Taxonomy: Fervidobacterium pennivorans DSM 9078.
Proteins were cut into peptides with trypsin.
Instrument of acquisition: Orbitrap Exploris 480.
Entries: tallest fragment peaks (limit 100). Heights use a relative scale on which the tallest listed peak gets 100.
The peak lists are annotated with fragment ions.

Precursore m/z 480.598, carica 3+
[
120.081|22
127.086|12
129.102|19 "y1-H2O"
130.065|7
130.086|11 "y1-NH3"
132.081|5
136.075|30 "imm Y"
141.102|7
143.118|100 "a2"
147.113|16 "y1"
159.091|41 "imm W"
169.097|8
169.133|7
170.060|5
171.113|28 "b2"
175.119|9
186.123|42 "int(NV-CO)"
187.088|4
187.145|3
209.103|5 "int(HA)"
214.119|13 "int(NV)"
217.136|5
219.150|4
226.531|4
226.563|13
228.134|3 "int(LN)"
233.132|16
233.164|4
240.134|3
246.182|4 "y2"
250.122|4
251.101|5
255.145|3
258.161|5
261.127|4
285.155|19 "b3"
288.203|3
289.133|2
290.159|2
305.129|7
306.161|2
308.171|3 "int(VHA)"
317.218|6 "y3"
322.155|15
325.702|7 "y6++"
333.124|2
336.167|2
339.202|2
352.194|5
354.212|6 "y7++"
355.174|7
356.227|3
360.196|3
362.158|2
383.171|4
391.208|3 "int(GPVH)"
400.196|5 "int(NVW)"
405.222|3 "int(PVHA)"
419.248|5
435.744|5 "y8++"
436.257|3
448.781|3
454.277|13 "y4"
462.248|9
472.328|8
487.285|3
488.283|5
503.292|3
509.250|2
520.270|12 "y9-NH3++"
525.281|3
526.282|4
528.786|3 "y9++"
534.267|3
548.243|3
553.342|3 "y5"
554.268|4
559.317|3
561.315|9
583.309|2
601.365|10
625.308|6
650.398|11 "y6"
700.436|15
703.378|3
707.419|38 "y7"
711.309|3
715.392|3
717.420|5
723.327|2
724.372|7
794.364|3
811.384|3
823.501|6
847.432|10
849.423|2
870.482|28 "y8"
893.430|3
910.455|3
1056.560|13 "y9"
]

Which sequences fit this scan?
1. GLNVWYGPVHAVK [confident]

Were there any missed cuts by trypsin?
No missed cleavages.